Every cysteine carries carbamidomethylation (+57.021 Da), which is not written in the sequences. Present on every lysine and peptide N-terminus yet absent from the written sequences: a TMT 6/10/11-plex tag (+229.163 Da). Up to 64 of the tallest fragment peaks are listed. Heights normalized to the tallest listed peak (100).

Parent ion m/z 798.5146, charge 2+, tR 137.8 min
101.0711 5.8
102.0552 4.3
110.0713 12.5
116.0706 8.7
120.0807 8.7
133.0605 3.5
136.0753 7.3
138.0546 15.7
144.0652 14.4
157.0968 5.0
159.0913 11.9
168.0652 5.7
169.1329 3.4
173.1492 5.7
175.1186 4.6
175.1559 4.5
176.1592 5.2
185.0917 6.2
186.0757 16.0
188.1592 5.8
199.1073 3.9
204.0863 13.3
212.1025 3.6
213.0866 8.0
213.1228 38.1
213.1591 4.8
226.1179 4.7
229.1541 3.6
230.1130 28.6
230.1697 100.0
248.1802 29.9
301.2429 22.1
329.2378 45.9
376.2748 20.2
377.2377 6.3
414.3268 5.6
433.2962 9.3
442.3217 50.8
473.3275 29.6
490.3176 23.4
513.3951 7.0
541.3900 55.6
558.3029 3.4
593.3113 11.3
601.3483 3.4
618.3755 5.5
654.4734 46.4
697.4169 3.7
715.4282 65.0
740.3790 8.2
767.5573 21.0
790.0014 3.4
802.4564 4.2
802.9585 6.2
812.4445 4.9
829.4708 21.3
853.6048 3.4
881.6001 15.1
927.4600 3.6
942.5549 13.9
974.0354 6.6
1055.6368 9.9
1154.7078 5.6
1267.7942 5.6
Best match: VLVLLNPQGGK - 0.99
Monoisotopic mass: 1595.0176 Da
Cleavages seen: 10 of 10
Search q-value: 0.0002
Species: Mus musculus
Precursor neutral mass: 1595.015 Da
Stretches of unproven order: none
Assignments:
* 101.0711 = imm Q
* 212.1025 = int NP
* 213.1591 = int LV
* 226.1179 = int PQ
* 230.1697 = intact tag
* 301.2429 = a1
* 329.2378 = b1
* 376.2748 = y1
* 414.3268 = a2
* 433.2962 = y2
* 442.3217 = b2
* 490.3176 = y3
* 513.3951 = a3
* 541.3900 = b3
* 601.3483 = y4-17
* 618.3755 = y4
* 654.4734 = b4
* 715.4282 = y5
* 767.5573 = b5
* 790.0014 = parent-17(2+)
* 812.4445 = y6-17
* 829.4708 = y6
* 853.6048 = a6
* 881.6001 = b6
* 942.5549 = y7
* 1055.6368 = y8
* 1154.7078 = y9
* 1267.7942 = y10

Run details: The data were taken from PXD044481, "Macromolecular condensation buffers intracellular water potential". Material from Mus musculus was analysed. The digest was prepared with trypsin. For these measurements the instrument was Q Exactive and fragmentation was done by HCD.